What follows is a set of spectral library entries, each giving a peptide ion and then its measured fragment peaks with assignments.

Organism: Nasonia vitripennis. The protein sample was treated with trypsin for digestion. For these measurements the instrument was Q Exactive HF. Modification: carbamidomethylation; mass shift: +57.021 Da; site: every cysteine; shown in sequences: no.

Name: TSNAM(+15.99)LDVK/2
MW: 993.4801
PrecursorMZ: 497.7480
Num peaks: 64
70.066 28
72.081 32 Imm-V
74.061 77 a1
84.045 23
84.081 52 Imm-K-NH3
86.097 87 Imm-L/I
87.056 37 Imm-N
88.040 23 Imm-D
101.071 18
102.055 15
104.053 19 Imm-M
110.071 50
116.071 19
120.081 38
129.066 12
129.102 100 y1-H2O
130.086 25 y1-NH3
136.075 28
141.102 10
143.081 22
145.097 13
147.113 65 y1
158.091 9
159.091 8
161.092 77 a2
169.097 11
171.076 12 b2-H2O
171.112 8
173.092 15
175.118 40
186.123 59
189.086 44 b2
201.123 9
202.082 11
203.121 33
214.119 11
215.139 13
216.097 18
244.165 18
246.126 10
246.181 58 y2
261.155 11
335.148 10
361.204 13 y3
376.153 8 M(+15.99)LD internal
464.266 8
464.773 57
474.290 13 y4
489.752 9
561.229 12
580.273 11
592.277 13
621.320 15 y5
628.366 11 y6-CH4SO
635.295 11
636.277 9
692.367 25 y6
742.412 24
751.300 8
753.368 9
765.309 11
779.371 25
806.404 29 y7
893.435 10 y8
Confidence: confident

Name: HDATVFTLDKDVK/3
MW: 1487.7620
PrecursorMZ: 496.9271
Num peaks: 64
110.071 53 Imm-H
120.081 73 Imm-F
129.102 100 y1-H2O
130.065 15
130.086 22 y1-NH3
136.076 16
147.112 44 y1
157.133 21
159.076 8
159.091 41
173.128 20
175.118 23
185.128 14
187.143 53
201.122 14
215.138 21
218.149 10
226.117 5
228.169 9 y2-H2O
240.133 5
244.165 9
246.180 38 y2
253.092 17 b2
267.108 8
275.206 13
285.100 12
300.154 11
302.130 8
336.161 8 b6^2
407.165 14 b4-H2O
425.176 17 b4
450.229 14
461.300 10
487.755 11
506.233 17 b5-H2O
512.228 31
524.244 30 b5
527.186 25
548.303 16
573.288 10
576.332 23
579.345 11
594.293 14
604.328 18 y5
622.300 19 b11^2
624.240 9
636.307 9
651.321 25
671.310 18 b6
675.404 45
682.342 9
692.431 18
693.325 12
695.366 9
698.305 33
717.405 13 y6
752.372 20
777.431 22
794.369 23
810.398 45
818.464 20 y7
819.441 10
881.432 21
965.527 9 y8
Confidence: confident